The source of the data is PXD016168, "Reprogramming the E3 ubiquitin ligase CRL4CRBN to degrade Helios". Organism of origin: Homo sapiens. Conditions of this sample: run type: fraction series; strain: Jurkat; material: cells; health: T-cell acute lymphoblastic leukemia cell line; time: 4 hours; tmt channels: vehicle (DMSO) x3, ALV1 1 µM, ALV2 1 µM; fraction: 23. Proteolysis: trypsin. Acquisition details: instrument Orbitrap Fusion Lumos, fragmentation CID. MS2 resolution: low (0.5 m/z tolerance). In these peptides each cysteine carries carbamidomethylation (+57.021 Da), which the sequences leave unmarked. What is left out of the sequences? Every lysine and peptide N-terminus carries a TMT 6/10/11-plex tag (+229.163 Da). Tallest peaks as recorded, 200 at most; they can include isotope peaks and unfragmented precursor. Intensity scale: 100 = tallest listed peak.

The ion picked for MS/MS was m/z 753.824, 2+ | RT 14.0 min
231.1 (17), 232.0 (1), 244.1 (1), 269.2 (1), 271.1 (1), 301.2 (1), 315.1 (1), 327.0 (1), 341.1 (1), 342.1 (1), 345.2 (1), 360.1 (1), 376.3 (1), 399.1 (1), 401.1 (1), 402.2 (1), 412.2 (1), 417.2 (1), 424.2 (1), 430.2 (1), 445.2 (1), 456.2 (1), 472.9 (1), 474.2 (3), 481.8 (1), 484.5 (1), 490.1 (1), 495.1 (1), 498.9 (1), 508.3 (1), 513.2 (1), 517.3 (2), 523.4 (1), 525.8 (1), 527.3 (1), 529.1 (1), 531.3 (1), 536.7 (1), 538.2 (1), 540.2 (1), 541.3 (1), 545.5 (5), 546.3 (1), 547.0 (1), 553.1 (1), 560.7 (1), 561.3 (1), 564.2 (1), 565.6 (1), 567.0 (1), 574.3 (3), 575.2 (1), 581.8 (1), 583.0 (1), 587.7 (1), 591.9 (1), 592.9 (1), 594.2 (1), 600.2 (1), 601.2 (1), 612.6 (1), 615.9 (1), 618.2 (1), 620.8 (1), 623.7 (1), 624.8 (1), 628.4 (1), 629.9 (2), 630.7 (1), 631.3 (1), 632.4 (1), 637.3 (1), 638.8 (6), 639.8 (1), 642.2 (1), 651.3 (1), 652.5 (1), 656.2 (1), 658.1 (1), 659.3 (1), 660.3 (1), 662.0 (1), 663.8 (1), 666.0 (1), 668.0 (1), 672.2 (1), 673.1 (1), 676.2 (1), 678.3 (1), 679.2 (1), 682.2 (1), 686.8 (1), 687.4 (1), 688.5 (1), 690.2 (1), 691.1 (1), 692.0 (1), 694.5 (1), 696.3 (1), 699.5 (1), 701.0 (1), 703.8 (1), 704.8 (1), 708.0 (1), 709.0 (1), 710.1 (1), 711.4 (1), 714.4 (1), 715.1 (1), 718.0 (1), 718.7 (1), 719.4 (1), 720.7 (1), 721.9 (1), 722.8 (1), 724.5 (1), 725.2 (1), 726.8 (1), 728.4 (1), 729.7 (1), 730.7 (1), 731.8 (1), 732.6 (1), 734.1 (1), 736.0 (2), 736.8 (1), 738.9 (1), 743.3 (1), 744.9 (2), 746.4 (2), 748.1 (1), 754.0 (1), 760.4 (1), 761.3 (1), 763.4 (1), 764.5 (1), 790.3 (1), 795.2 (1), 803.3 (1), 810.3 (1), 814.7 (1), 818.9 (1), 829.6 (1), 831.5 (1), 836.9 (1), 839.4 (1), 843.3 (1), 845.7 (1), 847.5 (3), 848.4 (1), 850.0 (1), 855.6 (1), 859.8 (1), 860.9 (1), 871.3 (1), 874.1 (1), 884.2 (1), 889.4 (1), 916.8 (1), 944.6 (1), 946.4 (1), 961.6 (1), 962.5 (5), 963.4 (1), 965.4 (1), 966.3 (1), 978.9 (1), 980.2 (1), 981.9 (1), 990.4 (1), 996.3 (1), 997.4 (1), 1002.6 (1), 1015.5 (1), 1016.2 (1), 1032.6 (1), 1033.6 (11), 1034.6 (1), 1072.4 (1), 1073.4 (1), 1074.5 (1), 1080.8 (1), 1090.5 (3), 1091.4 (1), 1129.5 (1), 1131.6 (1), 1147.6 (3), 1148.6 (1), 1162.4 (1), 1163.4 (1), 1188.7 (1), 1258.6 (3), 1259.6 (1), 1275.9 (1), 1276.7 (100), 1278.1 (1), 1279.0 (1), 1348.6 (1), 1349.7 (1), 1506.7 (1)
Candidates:
1) DGDTQTDAGGEPD [firm]
Elemental formula: C56[13C]4H92N15[15N]O29
Cleavages seen: 7 of 12
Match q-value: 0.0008
Protein match: 17S U2 SnRNP complex component HTATSF1 (HTATSF1, O43719)
Specificity: one end was not made by the enzyme
Order taken from the database: D1-D3, T4-T6, P12-D13
Fragment matches: 231.1: y2, 474.2: y5, 517.3: b3, 744.9: prec-18^2, 847.5: b6, 848.4: b6 13C, 962.5: b7, 963.4: b7 13C, 1033.6: b8, 1034.6: b8 13C, 1090.5: b9, 1091.4: b9 13C, 1147.6: b10, 1148.6: b10 13C, 1258.6: b11-18, 1276.7: b11